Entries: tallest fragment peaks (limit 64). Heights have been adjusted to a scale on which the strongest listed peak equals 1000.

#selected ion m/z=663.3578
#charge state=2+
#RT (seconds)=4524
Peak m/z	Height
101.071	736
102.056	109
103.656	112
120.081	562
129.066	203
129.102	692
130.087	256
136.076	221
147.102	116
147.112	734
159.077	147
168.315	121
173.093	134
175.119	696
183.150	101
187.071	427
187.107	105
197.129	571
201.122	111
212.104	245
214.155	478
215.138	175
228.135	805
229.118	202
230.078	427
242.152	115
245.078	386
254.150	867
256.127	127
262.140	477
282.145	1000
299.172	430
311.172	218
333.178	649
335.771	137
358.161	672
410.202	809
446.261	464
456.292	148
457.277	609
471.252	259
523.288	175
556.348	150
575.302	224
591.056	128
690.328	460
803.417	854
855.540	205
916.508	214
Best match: (-17.03)-QAVQILDELADK
Confidence: near certain, 99%
Runners-up: n/a
Calculated mass: 1324.6874 Da | Explained intensity: 54% | Protein: Endophilin-A2 (SH3GL1, A0ABI8AR65) | Protein positions: 228-239 | Organism: Felis catus | Neutral mass: 1324.701 Da
Fragment annotation: 101.071 -> immonium Q | 102.056 -> immonium E | 129.102 -> y1-H2O | 130.087 -> y1-NH3 | 147.112 -> y1 | 254.150 -> a3 | 262.140 -> y2 | 282.145 -> b3 | 299.172 -> int. AVQ | 333.178 -> y3 | 358.161 -> int. LDE | 410.202 -> b4 | 446.261 -> y4 | 523.288 -> b5 | 575.302 -> y5 | 690.328 -> y6 | 803.417 -> y7 | 916.508 -> y8

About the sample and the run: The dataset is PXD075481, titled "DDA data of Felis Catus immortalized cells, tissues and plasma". The sample was taken from Felis catus. Experimental condition: material: brain tissue; health: healthy. Cleaved with trypsin. Fragmentation by HCD; spectra measured on Q Exactive HF.